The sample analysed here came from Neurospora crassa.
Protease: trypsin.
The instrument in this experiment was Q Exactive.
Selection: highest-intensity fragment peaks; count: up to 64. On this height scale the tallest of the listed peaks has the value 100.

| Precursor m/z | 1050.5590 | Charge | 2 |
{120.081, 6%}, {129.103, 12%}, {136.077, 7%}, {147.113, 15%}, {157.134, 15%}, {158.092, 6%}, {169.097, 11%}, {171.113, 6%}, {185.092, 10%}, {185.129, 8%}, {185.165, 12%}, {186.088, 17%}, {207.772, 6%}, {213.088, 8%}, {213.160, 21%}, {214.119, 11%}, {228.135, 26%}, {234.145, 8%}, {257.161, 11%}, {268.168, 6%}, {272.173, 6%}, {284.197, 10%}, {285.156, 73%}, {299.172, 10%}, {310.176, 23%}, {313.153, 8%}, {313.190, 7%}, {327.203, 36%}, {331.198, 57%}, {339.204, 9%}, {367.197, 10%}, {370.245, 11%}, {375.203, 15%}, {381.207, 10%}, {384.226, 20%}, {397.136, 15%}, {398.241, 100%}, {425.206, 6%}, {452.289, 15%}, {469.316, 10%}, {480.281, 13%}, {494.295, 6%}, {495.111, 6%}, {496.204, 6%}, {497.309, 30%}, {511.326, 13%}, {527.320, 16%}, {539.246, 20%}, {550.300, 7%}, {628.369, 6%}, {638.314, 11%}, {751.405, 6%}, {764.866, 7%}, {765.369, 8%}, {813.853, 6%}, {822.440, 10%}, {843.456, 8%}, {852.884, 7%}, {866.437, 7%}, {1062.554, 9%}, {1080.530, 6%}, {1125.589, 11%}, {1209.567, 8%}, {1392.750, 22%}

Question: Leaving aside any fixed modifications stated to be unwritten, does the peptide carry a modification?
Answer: Affirmative: phosphorylation on S12.

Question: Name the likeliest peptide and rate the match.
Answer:
1) IVNAVLPAVGGS(+79.97)VTNTPVPSK, 0.90
2) IVNAVLPAVGGSVT(+79.97)NTPVPSK, 0.05

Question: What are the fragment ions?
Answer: y1-H2O 129.103 | y1 147.113 | int(NA-CO) 158.092 | int(PA) 169.097 | int(AV) 171.113 | int(PS) 185.092 | a2 185.165 | int(NA) 186.088 | b2 213.160 | int(VN) 214.119 | int(AVG) 228.135 | y2 234.145 | int(PAV) 268.168 | int(AVL) 284.197 | int(VNA) 285.156 | b3-NH3 310.176 | int(NTP) 313.153 | y3-H2O 313.190 | b3 327.203 | y3 331.198 | a4 370.245 | int(VNAV) 384.226 | b4 398.241 | a5 469.316 | b5-NH3 480.281 | b5 497.309 | y5 527.320 | y6 628.369 | y8 843.456 | y12-H3PO4 1125.589 | y15-H3PO4 1392.750

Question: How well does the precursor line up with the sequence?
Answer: m/z (calc) = 1050.5587; error = +0.3 ppm.

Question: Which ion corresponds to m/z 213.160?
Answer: m/z 213.160 = b2; the first 2 residues (IV), charge 1+.